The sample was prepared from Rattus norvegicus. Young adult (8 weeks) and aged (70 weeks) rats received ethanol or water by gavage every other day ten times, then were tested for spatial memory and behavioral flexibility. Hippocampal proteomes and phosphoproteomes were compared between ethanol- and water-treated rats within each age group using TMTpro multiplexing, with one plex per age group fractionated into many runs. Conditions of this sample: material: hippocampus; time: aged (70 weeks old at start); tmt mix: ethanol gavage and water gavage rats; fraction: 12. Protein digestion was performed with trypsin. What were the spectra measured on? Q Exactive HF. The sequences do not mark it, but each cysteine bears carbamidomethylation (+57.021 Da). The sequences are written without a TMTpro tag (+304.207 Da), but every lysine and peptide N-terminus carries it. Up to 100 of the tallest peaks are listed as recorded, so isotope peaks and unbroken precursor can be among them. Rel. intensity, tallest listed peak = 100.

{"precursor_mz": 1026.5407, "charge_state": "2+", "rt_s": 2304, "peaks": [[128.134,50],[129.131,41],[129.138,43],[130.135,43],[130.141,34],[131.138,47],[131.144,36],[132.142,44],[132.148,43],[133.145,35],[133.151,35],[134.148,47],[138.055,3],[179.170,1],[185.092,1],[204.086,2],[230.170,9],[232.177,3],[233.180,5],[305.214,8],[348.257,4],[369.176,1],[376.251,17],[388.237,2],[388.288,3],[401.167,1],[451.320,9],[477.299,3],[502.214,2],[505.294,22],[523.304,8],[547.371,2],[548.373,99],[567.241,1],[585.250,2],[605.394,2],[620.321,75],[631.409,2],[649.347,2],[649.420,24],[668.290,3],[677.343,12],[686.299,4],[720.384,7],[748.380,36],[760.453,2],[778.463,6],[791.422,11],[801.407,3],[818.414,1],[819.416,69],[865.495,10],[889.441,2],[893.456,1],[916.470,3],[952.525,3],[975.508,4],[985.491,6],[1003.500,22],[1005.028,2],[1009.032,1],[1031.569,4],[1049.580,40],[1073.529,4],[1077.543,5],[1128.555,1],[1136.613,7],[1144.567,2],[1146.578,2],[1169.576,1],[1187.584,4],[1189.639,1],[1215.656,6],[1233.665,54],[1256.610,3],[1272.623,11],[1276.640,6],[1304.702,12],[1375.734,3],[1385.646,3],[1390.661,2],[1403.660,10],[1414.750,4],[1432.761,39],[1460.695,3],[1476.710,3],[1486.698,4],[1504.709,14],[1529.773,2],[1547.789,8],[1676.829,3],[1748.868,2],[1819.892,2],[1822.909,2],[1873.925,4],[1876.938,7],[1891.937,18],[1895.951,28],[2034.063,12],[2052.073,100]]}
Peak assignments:
  451.320 y1 +K
  548.373 y2 +P
  649.420 y3 +T
  778.463 y4 +E
  865.495 y5 +S
  952.525 y6 +S
  1049.580 y7 +P
  1136.613 y8 +S
  1233.665 y9 +P
  1304.702 y10 +A
  1375.734 y11 +A
  1432.761 y12 +G
  1547.789 y13 +D
  1676.829 y14 +E
  376.251 b1 +A
  505.294 b2 +E
  620.321 b3 +D
  677.343 b4 +G
  748.380 b5 +A
  819.416 b6 +A
  916.470 b7 +P
  1003.500 b8 +S
  1187.584 b10 +PS
  1403.660 b12 +SE
  1504.709 b13 +T
  631.409 y3-H2O
  760.453 y4-H2O
  1031.569 y7-H2O
  1215.656 y9-H2O
  1414.750 y12-H2O
  1529.773 y13-H2O
  801.407 b6-H2O
  985.491 b8-H2O
  1169.576 b10-H2O
  1256.610 b11-H2O
  1385.646 b12-H2O
  1486.698 b13-H2O
  348.257 a1
  477.299 a2
  649.347 a4
  720.384 a5
  791.422 a6
  975.508 a8
  1476.710 a13
  2052.073 prec
  185.092 int(PS)
  369.176 int(PSPS)
  401.167 int(PSSE)
  502.214 int(PSSET)
  585.250 int(PSPSSE)
  305.214 tag ion
  128.134 reporter
  129.131 reporter
  129.138 reporter
  130.135 reporter
  130.141 reporter
  131.138 reporter
  131.144 reporter
  132.142 reporter
  132.148 reporter
  133.145 reporter
  133.151 reporter
  134.148 reporter
Ranked matches:
- AEDGAAPSPSSETPK - firm
Modifications: only the fixed ones
Monoisotopic mass: 2051.0668 Da
Precursor error: +0.0 ppm
Matched intensity: 89%
Bond coverage: 14 of 14
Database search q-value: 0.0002
From protein: Myristoylated alanine-rich C-kinase substrate (Marcks, P30009)
Location: 131-145
Measured neutral mass: 2051.067 Da
Residues the ladder does not order: none